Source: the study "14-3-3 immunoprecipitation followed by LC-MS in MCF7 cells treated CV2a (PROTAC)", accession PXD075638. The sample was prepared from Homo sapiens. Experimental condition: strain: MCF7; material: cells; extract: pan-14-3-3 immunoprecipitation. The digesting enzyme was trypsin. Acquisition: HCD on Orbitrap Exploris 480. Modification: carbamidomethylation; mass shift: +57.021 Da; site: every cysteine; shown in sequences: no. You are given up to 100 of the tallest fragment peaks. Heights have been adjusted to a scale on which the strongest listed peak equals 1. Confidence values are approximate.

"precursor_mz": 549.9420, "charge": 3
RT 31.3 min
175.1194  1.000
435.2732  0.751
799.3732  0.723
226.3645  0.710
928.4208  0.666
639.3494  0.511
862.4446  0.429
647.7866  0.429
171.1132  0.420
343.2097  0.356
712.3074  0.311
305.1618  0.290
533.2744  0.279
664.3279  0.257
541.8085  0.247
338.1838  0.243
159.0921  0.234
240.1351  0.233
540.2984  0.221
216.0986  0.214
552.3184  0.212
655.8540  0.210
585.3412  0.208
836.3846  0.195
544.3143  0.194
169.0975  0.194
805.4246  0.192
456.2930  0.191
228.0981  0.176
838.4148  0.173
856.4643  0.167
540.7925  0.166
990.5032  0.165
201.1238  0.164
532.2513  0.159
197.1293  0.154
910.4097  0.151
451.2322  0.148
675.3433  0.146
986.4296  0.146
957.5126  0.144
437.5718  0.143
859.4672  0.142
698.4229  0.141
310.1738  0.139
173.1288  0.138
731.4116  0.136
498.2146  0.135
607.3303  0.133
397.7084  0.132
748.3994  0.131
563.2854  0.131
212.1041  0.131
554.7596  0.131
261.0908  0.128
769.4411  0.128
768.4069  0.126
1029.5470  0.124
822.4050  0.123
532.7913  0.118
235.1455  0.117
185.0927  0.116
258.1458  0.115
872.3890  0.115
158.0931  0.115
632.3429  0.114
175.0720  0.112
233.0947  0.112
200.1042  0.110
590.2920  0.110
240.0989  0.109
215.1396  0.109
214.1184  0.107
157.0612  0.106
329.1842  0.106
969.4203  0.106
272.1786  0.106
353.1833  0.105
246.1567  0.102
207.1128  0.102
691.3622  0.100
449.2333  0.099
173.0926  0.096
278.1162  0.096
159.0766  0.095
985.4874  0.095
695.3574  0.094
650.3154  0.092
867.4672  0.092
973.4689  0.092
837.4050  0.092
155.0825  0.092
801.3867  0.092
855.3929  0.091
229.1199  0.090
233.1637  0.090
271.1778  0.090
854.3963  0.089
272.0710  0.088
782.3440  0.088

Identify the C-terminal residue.
Arginine, symbol R.

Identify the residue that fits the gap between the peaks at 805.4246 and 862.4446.
The spacing of 57.0200 matches glycine (G), whose residue mass is 57.0215.

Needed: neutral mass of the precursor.
With 1.00728 as the proton mass, (m/z − 1.00728) × 3 = 1646.804 Da.

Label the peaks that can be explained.
b(2)-H2O	157.0612
y(1)-NH3	158.0931
b(2)	175.0720
y(1)	175.1194
b(3)-H2O	228.0981
y(2)	246.1567
y(3)	343.2097
y(4)	456.2930
y(5)	585.3412
y(6)	748.3994
y(7)	805.4246
y(8)	862.4446
y(9)-NH3	973.4689
y(9)	990.5032

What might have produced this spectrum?
SSAAAAAQQGGYEIPAR - 99%

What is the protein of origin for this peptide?
Kinesin light chain 1 (KLC1, Q07866), residues 196 to 212.

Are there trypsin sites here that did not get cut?
Zero missed sites.

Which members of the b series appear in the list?
b2.

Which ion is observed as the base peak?
The peak at m/z 175.1194 is the ion y(1), which here means the last residue (R), charge 1+.